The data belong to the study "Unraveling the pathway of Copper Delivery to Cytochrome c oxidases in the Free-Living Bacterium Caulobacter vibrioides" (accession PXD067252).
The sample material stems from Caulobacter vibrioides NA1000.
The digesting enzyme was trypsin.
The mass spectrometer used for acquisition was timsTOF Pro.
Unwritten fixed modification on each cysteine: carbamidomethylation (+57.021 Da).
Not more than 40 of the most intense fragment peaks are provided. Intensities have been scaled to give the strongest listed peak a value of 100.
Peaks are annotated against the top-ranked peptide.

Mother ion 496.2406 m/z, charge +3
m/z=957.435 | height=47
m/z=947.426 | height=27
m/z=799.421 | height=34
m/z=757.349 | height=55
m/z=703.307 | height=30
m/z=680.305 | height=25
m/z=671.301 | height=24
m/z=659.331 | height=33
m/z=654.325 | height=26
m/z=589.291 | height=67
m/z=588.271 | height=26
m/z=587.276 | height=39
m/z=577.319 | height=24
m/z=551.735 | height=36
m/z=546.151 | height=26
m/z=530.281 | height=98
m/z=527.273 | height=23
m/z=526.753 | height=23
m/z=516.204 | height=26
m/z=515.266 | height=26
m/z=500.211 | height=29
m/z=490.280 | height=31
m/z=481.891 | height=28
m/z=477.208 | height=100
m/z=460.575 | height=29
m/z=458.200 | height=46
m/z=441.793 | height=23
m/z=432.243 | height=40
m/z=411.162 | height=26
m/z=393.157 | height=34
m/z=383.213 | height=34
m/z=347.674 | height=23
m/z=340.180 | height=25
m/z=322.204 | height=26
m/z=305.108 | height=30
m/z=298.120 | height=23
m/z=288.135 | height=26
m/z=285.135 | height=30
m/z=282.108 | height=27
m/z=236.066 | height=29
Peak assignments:
- 383.213: y3
- 530.281: y4
- 659.331: y5
- 757.349: b6
- 957.435: b8
- 671.301: y11-NH3^2
- 500.211: internal PEWS
Match: KPEWSEAEFHAR, probability 90%
Elemental formula: C67H95N19O20
Monoisotopic mass: 1485.7001 Da
Bond coverage: 4 of 11
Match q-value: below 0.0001
Species: Caulobacter vibrioides
Order not shown by the fragments: K1-E6, H10-R12